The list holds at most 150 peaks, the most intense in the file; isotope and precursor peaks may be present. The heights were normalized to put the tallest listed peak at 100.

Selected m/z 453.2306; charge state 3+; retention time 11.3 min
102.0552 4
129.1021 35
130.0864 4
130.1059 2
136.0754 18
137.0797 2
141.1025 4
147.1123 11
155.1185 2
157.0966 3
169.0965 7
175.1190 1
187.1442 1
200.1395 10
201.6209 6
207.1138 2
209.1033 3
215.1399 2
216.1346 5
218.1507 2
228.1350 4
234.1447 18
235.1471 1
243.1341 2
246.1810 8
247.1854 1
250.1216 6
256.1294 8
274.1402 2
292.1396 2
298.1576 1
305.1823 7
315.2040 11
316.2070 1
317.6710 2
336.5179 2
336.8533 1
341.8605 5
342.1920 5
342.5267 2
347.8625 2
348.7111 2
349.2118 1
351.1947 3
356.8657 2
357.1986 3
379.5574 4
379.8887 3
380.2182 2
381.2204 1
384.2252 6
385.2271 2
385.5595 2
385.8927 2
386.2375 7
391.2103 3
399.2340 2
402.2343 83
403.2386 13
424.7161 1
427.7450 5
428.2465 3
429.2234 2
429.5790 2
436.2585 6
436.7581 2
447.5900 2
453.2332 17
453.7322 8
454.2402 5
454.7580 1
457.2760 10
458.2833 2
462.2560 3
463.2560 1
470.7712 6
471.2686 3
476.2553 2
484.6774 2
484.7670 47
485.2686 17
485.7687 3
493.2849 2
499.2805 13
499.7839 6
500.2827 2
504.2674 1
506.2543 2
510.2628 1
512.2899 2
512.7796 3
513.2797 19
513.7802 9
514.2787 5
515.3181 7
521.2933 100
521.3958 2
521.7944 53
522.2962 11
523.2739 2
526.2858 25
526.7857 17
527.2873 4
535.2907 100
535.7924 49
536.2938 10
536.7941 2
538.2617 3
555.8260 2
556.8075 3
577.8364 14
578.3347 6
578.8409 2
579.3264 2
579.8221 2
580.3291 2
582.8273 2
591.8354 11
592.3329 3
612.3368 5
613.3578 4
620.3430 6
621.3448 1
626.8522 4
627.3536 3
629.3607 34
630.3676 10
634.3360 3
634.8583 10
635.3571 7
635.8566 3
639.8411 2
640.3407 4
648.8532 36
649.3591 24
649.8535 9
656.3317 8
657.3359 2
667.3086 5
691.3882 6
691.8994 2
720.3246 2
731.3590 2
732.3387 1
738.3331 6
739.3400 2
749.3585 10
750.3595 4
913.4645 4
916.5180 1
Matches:
#1 AHTVEEAYAAPAK, 0.90
Calculated monoisotopic mass: 1356.6674 Da | Precursor error: +1.9 ppm | Intensity explained: 14% | Bond coverage: 9 of 12 | Taxon: Akkermansia muciniphila | Residues the ladder does not order: A1-H2, T3-E5
Ion assignments:
E immonium 102.06
y1-H2O+ 129.10
y1-NH3+ 130.09
y1-H2O+ isotope 130.11
Y immonium 136.08
Y immonium isotope 137.08
y1+ 147.11
y2-H2O+ 200.14
b2+ 209.10
y2+ 218.15
b3-H2O+ 292.14
y3+ 315.20
y3+ isotope 316.21
y4+ 386.24
b4-H2O+ 391.21
precursor+++ 453.23
y5+ 457.28
y5+ isotope 458.28
b5+ 538.26
y6+ 620.34
y6+ isotope 621.34
b6+ 667.31
y7+ 691.39
b7-H2O+ 720.32
b7+ 738.33
b7+ isotope 739.34

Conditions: Species of origin: Akkermansia muciniphila ATCC BAA-835. Experimental condition: strain: MucT (ATCC BAA-835); material: cells; medium: basal medium; treatment: vehicle control; time: 21 h. Enzyme used for proteolysis: trypsin. The fragmentation method was HCD, and the measurements were made on Orbitrap Exploris 480.